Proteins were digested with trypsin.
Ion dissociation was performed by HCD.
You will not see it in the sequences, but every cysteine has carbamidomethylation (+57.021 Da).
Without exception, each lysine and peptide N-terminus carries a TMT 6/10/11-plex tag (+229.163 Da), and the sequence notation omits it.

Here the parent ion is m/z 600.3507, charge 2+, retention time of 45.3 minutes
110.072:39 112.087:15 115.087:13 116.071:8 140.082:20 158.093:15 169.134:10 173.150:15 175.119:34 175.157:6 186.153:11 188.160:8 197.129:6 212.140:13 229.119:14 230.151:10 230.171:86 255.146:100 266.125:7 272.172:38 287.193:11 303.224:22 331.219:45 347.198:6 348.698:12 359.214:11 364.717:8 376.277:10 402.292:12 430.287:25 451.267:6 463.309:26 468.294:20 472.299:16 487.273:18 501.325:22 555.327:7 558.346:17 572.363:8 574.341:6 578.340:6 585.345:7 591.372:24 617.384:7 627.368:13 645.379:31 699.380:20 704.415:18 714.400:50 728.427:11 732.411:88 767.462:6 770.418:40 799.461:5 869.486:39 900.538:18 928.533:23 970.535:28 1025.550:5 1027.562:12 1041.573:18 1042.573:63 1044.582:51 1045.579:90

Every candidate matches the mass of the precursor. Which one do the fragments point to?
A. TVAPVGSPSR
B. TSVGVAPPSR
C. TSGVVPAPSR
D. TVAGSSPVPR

TVAGSSPVPR, labeled D. Match counts for b and y ions: 7 for A, 4 for B, 4 for C and 14 for D.

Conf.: very strong, 99%
Fragment annotation: 112.09 [imm(R-NH3)], 158.09 [y1-NH3], 169.13 [internal PV-CO], 175.12 [y1], 197.13 [internal PV], 230.17 [cleaved tag], 255.15 [y2-NH3], 272.17 [y2], 303.22 [a1], 331.22 [b1], 402.29 [a2], 430.29 [b2], 451.27 [y4-NH3], 468.29 [y4], 501.33 [b3], 555.33 [y5], 558.35 [b4], 617.38 [a5], 627.37 [b5-H2O], 645.38 [b5], 699.38 [y7], 704.42 [a6], 714.40 [b6-H2O], 732.41 [b6], 770.42 [y8], 869.49 [y9], 900.54 [a8], 928.53 [b8]